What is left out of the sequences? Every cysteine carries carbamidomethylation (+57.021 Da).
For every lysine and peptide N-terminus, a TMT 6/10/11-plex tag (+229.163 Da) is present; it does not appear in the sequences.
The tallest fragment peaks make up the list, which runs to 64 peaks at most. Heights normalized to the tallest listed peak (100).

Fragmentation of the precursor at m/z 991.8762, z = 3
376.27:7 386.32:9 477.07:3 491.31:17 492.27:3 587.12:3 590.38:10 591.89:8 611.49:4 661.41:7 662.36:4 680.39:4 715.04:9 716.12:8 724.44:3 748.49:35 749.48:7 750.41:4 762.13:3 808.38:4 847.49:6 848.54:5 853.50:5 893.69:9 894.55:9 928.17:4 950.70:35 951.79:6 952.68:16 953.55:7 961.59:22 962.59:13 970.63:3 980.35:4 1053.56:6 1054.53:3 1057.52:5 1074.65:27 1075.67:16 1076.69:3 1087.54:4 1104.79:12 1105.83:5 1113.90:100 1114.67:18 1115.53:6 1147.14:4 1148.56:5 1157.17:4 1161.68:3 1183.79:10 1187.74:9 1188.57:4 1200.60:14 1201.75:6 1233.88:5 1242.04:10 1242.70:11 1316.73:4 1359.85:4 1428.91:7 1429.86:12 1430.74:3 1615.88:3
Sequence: GVPQIEVTFDIDAN(deam)GILNVSAVDK (confidence 80%)
Neutral mass: 2972.607 Da
Fragment matches:
* 376.27 = y1
* 386.32 = b2
* 491.31 = y2
* 492.27 = y2+i
* 590.38 = y3
* 611.49 = b4
* 661.41 = y4
* 680.39 = y11²⁺
* 715.04 = b11²⁺
* 724.44 = b5
* 748.49 = y5
* 749.48 = y5+i
* 847.49 = y6
* 853.50 = b6
* 950.70 = b16²⁺
* 952.68 = b7
* 953.55 = b7+i
* 961.59 = y7
* 962.59 = y7+i
* 1053.56 = b8
* 1054.53 = b8+i
* 1074.65 = y8
* 1075.67 = y8+i
* 1104.79 = b19-H2O²⁺
* 1113.90 = b19²⁺
* 1157.17 = b20²⁺
* 1183.79 = b21-H2O²⁺
* 1187.74 = y9
* 1188.57 = y9+i
* 1200.60 = b9
* 1201.75 = b9+i
* 1242.04 = b22²⁺
* 1359.85 = y11
* 1428.91 = b11

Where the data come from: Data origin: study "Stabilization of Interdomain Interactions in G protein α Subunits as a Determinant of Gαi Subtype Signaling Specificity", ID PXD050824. Material from Homo sapiens was analysed. The peptides result from digestion with trypsin. The mass spectrometer used was Orbitrap Fusion, with CID as the fragmentation method. Expect fragment mass errors of up to 0.5 m/z.